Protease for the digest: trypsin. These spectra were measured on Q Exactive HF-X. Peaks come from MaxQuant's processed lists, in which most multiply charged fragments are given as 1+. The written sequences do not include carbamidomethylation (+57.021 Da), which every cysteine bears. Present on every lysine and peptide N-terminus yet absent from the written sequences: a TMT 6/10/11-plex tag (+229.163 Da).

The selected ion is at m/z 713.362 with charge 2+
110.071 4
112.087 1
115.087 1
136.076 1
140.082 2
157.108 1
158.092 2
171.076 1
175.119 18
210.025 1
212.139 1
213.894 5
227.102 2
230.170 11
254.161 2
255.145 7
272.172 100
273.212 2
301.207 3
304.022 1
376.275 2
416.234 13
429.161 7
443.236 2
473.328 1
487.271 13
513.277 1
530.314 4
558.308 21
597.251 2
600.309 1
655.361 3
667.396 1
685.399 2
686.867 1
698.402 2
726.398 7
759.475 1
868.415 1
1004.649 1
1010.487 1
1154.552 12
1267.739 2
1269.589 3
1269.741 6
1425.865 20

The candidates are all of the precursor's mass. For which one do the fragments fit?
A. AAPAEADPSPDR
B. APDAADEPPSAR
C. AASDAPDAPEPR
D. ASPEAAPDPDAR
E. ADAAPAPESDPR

Pick E, ADAAPAPESDPR. The counts of b and y ions that match are 2 for A, 4 for B, 4 for C, 2 for D and 11 for E.

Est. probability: 0.99
Annotated peaks: 112.087 (immonium R-NH3), 157.108 (y1-H2O), 158.092 (y1-NH3), 175.119 (y1), 227.102 (internal-PE), 230.170 (tag ion), 254.161 (y2-H2O), 255.145 (y2-NH3), 272.172 (y2), 273.212 (a1), 301.207 (b1), 416.234 (b2), 429.161 (internal-PESD), 487.271 (b3), 530.314 (a4), 558.308 (b4), 597.251 (internal-PAPESD), 655.361 (b5), 698.402 (a6), 726.398 (b6), 868.415 (y8), 1010.487 (y10), 1154.552 (b10)